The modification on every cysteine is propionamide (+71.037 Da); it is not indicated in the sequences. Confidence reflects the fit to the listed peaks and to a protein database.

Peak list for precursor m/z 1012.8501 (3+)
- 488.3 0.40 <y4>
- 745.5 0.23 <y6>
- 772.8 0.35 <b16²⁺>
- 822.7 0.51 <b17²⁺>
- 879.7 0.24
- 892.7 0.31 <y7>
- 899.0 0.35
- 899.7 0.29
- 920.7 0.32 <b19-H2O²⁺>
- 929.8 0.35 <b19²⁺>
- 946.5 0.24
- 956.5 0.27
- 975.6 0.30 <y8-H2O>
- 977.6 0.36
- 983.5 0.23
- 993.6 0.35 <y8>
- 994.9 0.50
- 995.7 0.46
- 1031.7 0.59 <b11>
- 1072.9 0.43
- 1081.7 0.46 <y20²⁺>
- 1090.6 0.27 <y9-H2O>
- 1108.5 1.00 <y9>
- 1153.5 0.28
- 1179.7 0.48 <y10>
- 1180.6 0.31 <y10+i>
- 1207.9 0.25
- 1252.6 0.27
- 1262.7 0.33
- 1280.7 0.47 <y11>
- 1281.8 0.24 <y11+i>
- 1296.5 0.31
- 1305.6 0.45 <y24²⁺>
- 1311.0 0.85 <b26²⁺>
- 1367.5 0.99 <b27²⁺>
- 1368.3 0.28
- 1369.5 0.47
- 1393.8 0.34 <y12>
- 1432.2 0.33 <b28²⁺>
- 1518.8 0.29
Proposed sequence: GIASVSMQTGVPVIFGVITADTM(ox)EQAIER
Chance of being right: 90%
Modifications: oxidation on M23
Mass error: -0.8 ppm
Matched intensity: 63%
Bond coverage: 15 of 28
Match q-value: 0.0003

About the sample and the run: Recorded for this sample: run type: fraction series; organism: Methanosaeta and Candidatus Velamenicoccus archaeovorus (enrichment culture); material: cells; medium: methanogenic medium with limonene as carbon source; fraction: gel slice 10. Proteins were cut into peptides with trypsin. Setup: LTQ Orbitrap Velos, CID. Fragment m/z values are accurate only to about 0.5.